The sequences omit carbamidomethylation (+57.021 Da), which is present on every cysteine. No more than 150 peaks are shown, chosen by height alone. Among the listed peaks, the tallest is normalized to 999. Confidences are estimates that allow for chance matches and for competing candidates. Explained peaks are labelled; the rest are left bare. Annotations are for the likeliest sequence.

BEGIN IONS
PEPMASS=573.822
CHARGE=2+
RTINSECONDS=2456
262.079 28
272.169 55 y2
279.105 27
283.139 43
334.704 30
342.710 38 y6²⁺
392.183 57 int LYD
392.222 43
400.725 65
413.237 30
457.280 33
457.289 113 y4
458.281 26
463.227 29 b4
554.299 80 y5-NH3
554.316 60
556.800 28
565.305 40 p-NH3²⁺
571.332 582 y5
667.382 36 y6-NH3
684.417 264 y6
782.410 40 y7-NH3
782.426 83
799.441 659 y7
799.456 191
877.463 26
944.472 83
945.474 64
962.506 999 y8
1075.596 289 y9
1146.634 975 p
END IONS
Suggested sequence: ALYDLNGKPR, probability 0.99
Bonds covered: 7 of 9

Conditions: Septimatrevirus and Pbunavirus phages were isolated and characterized for host range against carbapenem-resistant Pseudomonas aeruginosa, cytotoxicity and cocktail stability. Proteomics was used to characterize a purified phage preparation (virion proteins); a single run is deposited. Proteolysis: trypsin. The measurements were made on timsTOF HT.